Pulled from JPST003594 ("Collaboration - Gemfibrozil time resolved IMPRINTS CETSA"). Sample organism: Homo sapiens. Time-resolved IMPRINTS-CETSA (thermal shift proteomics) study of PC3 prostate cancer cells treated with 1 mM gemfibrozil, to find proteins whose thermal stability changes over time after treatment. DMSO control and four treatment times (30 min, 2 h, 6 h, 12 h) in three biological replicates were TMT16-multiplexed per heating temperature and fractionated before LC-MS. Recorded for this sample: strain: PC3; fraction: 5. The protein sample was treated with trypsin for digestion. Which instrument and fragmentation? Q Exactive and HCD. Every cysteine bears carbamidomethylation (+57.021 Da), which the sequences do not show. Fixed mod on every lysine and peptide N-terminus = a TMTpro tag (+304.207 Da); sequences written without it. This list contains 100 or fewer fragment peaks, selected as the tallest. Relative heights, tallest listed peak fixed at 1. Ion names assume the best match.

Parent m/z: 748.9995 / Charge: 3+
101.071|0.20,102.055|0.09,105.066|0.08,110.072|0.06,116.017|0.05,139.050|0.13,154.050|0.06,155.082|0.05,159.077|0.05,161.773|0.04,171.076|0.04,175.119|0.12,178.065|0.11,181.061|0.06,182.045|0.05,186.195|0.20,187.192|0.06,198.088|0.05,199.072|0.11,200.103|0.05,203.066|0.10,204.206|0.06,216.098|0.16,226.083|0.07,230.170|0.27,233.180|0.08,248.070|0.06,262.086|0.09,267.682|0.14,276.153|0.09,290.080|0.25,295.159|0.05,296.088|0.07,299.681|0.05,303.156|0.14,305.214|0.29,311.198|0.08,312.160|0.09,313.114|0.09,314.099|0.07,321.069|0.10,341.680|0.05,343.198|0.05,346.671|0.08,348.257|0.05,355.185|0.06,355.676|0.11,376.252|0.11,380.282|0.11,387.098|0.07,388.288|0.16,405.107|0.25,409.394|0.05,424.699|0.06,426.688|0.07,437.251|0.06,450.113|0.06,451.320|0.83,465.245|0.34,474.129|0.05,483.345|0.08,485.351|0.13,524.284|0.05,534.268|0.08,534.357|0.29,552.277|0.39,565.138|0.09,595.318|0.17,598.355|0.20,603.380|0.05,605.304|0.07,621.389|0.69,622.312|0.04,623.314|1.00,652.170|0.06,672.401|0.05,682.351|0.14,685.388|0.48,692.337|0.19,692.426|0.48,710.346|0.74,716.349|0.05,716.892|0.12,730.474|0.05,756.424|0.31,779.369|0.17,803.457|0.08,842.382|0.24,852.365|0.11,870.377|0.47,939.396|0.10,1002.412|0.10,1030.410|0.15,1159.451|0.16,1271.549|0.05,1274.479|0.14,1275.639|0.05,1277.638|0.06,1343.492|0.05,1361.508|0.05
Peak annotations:
mz,ion
101.07,imm(Q)
102.06,imm(E)
159.08,internal-SA
198.09,internal-SQ-18
200.10,internal-QA
203.07,internal-DS
216.10,internal-SQ
248.07,internal-SC
262.09,internal-CE-28
267.68,y2-64(2+)
290.08,internal-CE
299.68,y2(2+)
305.21,tag ion
311.20,y3-64(2+)
321.07,internal-CC
343.20,y3(2+)
387.10,internal-CED-18
405.11,internal-CED
437.25,a1
450.11,internal-CCE
451.32,y1
465.25,b1
524.28,a2
534.27,b2-18
534.36,y2-64
552.28,b2
565.14,internal-CCED
595.32,a3
598.36,y2
605.30,b3-18
621.39,y3-64
623.31,b3
682.35,a4
685.39,y3
692.34,b4-18
692.43,y4-64
710.35,b4
756.42,y4
842.38,a5
852.37,b5-18
870.38,b5
1002.41,a6
1030.41,b6
1159.45,b7
1274.48,b8
1343.49,b9-18
1361.51,b9
Proposed sequence: CSASCCEDSQASM[+15.9949]K (secure, 99%)
Elemental formula: C74[13C]14H147N21[15N]4O34S4
Precursor mass error: -0.4 ppm
Intensity explained: 70%
Bonds covered: 13 of 13
Source protein: Protein FAM136A (FAM136A, Q96C01)
Position in protein: 35-48
Organism: Homo sapiens
Neutral mass: 2243.977 Da